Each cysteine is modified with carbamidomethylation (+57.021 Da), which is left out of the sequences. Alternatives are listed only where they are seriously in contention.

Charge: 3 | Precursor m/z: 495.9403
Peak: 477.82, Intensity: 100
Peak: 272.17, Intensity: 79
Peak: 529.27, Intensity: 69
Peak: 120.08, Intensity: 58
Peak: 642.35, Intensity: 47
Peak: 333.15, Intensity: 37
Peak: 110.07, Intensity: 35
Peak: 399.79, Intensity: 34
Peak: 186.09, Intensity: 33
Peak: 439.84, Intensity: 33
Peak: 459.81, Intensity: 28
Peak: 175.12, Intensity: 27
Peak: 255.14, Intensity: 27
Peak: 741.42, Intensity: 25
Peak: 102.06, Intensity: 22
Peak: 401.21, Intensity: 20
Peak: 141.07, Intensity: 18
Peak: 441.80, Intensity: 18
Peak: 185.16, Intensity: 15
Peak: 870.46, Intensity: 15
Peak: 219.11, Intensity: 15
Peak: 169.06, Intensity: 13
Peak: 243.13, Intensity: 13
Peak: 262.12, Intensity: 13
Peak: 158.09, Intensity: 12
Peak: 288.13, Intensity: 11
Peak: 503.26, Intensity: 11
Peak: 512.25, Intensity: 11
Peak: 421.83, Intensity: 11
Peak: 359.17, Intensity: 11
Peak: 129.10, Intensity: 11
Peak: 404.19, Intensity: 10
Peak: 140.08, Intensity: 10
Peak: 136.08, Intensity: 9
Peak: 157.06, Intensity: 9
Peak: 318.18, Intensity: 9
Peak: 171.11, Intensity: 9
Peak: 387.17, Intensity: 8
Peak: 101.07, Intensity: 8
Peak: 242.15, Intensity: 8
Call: ANFAVLEVLQEPR, secure
Mods: none
Chemical formula: C67H108N18O20
Monoisotopic mass: 1484.7987 Da
Precursor mass error: +0.2 ppm
Intensity explained: 63%
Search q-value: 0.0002
Precursor neutral mass: 1484.799 Da
Order taken from the database: A1-N2
Ion assignments: 272.17 [y2] | 529.27 [y4] | 120.08 [imm. F] | 642.35 [y5] | 333.15 [b3] | 186.09 [b2] | 175.12 [y1] | 255.14 [y2-17] | 741.42 [y6] | 102.06 [imm. E] | 401.21 [y3] | 870.46 [y7] | 219.11 [int. FA] | 169.06 [b2-17] | 243.13 [int. LE] | 262.12 [int. NF] | 158.09 [a2] | 503.26 [b5] | 512.25 [y4-17] | 404.19 [b4] | 318.18 [int. FAV] | 171.11 [int. AV] | 387.17 [b4-17] | 101.07 [imm. Q] | 242.15 [int. LQ]

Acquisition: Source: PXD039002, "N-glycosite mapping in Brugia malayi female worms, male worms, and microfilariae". Sample organism: Brugia malayi. Recorded for this sample: material: whole worms; time: adult male; treatment: PNGase F deglycosylation in 18O water; extract: total tryptic peptides (no enrichment). Digestion: trypsin. Instrument for these spectra: Q Exactive.